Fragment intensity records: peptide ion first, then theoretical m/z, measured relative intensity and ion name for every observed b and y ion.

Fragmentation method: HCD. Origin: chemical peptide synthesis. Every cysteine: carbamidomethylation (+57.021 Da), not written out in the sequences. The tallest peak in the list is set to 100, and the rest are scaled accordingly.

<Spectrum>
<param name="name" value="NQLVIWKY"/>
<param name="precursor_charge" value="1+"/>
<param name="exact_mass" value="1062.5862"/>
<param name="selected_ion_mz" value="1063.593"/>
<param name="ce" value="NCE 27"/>
<peak_mz>243.1088 310.1761 356.1928 455.2613 496.2554 568.3453 609.3395 708.4079 754.4246 821.4920 882.5196 949.5505</peak_mz>
<rel>32 13 62 100 27 50 27 10 27 6 5 1</rel>
<label>"b_2" "y_2" "b_3" "b_4" "y_3" "b_5" "y_4" "y_5" "b_6" "y_6" "b_7" "y_7"</label>
</Spectrum>

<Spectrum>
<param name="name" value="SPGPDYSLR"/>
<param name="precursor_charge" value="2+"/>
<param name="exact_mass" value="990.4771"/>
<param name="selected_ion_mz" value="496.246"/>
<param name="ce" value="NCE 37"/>
<peak_mz>175.1190 185.0921 242.1135 288.2030 375.2350 375.6927 404.2034 452.7298 538.2984 653.3253 750.3781 807.3995 904.4523</peak_mz>
<rel>19 26 9 4 13 28 3 14 65 41 41 100 3</rel>
<label>"y_1" "b_2" "b_3" "y_2" "y_3" "y_6++" "y_7++" "y_8++" "y_4" "y_5" "y_6" "y_7" "y_8"</label>
</Spectrum>

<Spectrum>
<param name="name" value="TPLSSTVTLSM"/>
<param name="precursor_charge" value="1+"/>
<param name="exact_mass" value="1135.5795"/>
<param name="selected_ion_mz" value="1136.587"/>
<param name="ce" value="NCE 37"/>
<peak_mz>199.1077 237.0903 312.1918 399.2238 486.2558 587.3035 686.3719</peak_mz>
<rel>66 17 95 100 26 14 9</rel>
<label>"b_2" "y_2" "b_3" "b_4" "b_5" "b_6" "b_7"</label>
</Spectrum>

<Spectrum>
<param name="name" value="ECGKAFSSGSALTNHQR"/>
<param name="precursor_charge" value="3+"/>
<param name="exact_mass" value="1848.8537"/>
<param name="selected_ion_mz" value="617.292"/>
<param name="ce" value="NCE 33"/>
<peak_mz>175.1190 220.6219 290.0805 303.1775 328.1672 384.7092 420.2278 440.2365 463.7438 492.2545 506.2137 535.7705 546.2341 554.2794 579.2865 652.8207 655.3270 688.3393 768.4111 780.3345 780.8975 839.4482 924.3880 926.4802 983.5017 1011.4200 1070.5337 1082.4572 1157.5658 1304.6342</peak_mz>
<rel>23 5 12 20 13 19 7 20 6 4 4 8 10 43 17 12 100 17 49 4 20 24 4 12 14 5 8 10 11 5</rel>
<label>"y_1" "y_3++" "b_2" "y_2" "y_5++" "y_6++" "y_7++" "y_3" "y_8++" "y_9++" "b_10++" "y_10++" "b_5" "y_4" "y_11++" "y_12++" "y_5" "y_13++" "y_6" "b_7" "y_15++" "y_7" "b_9" "y_8" "y_9" "b_10" "y_10" "b_11" "y_11" "y_12"</label>
</Spectrum>

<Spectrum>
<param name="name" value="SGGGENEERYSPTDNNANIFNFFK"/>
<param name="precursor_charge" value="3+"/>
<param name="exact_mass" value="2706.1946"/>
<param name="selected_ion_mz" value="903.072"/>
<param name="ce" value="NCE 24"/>
<peak_mz>145.0608 147.1128 202.0822 259.1037 294.1812 388.1463 441.2496 458.6914 502.1892 540.2231 555.2925 583.7391 614.8091 631.2318 632.2654 672.3226 682.7893 702.3610 740.3028 760.2744 771.3728 797.3242 814.8888 815.4450 854.3457 889.8643 896.4205 916.3755 929.4880 946.8857 974.4710 1000.5251 1003.4277 1038.9923 1076.9619 1079.4388 1103.5137 1114.5680 1133.9834 1160.5350 1166.4708 1207.5176 1225.0564 1228.6110 1253.5671 1282.0779 1343.6378 1364.5713 1444.6855 1479.5983 1541.7383 1593.6412 1628.7704</peak_mz>
<rel>8 14 8 10 27 17 19 7 6 11 27 29 2 8 6 1 13 76 23 4 100 20 15 28 33 41 3 15 78 17 9 51 20 17 3 21 12 21 3 30 81 7 6 18 5 6 15 6 6 8 16 3 1</rel>
<label>"b_2" "y_1" "b_3" "b_4" "y_2" "b_5" "y_3" "b_9++" "b_6" "b_10++" "y_4" "b_11++" "y_10++" "b_7" "b_12++" "y_11++" "b_13++" "y_5" "b_14++" "b_8" "y_13++" "b_15++" "y_14++" "y_6" "b_16++" "b_17++" "y_15++" "b_9" "y_7" "b_18++" "y_16++" "y_8" "b_19++" "y_17++" "b_20++" "b_10" "y_18++" "y_9" "b_21++" "y_19++" "b_11" "b_22++" "y_20++" "y_10" "y_21++" "y_22++" "y_11" "b_13" "y_12" "b_14" "y_13" "b_15" "y_14"</label>
</Spectrum>

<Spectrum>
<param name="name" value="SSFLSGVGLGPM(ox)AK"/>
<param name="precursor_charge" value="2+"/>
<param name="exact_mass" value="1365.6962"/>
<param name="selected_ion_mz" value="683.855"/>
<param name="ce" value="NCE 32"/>
<peak_mz>147.1128 175.0713 218.1499 322.1397 365.1853 435.2238 462.2381 519.2595 522.2559 579.2773 632.3436 678.3457 689.3651 735.3672 788.4335 845.4550 932.4870 1045.5710 1192.6394</peak_mz>
<rel>4 7 6 47 2 11 32 67 5 5 16 2 91 2 19 58 100 24 4</rel>
<label>"y_1" "b_2" "y_2" "b_3" "y_3" "b_4" "y_4" "y_5" "b_5" "b_6" "y_6" "b_7" "y_7" "b_8" "y_8" "y_9" "y_10" "y_11" "y_12"</label>
</Spectrum>

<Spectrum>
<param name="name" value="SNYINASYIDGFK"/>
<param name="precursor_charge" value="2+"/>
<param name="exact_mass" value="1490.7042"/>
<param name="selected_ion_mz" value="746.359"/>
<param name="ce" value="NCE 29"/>
<peak_mz>147.1128 202.0822 294.1812 351.2027 365.1456 466.2296 478.2296 579.3137 592.2725 645.8219 663.3097 742.3770 829.4091 900.4462 1014.4891 1026.4891 1127.5731 1290.6365</peak_mz>
<rel>8 81 3 17 73 15 6 9 1 2 4 13 33 29 100 1 40 13</rel>
<label>"y_1" "b_2" "y_2" "y_3" "b_3" "y_4" "b_4" "y_5" "b_5" "y_11++" "b_6" "y_6" "y_7" "y_8" "y_9" "b_9" "y_10" "y_11"</label>
</Spectrum>

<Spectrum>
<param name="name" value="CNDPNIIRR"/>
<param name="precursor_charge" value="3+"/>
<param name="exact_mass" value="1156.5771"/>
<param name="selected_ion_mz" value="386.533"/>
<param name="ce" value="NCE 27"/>
<peak_mz>175.1190 275.0808 279.1977 336.2192 384.7456 390.1078 442.2591 499.2805</peak_mz>
<rel>6 3 2 7 100 2 13 15</rel>
<label>"y_1" "b_2" "y_4++" "y_5++" "y_6++" "b_3" "y_7++" "y_8++"</label>
</Spectrum>

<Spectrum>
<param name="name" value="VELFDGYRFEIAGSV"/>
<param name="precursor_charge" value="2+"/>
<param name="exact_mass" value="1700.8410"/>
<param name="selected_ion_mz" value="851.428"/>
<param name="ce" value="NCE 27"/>
<peak_mz>118.0863 205.1183 229.1183 262.1397 333.1768 342.2024 446.2609 489.2708 490.7455 575.3035 604.2977 628.8010 661.3192 685.3430 720.8615 722.3719 737.3723 749.3723 792.8883 824.3825 878.4730 980.4836 1041.5364 1098.5579 1127.5520 1213.5848 1256.5946 1360.6532 1369.6787 1440.7158 1473.7373 1497.7373 1584.7693 1602.7799</peak_mz>
<rel>12 39 100 19 21 46 10 6 2 2 9 28 2 15 9 3 3 7 9 2 13 12 7 26 6 43 39 33 45 26 19 14 3 2</rel>
<label>"y_1" "y_2" "b_2" "y_3" "y_4" "b_3" "y_5" "b_4" "b_8++" "y_6" "b_5" "b_10++" "b_6" "b_11++" "b_12++" "y_7" "y_13++" "b_13++" "b_14++" "b_7" "y_8" "b_8" "y_9" "y_10" "b_9" "y_11" "b_10" "y_12" "b_11" "b_12" "y_13" "b_13" "b_14" "y_14"</label>
</Spectrum>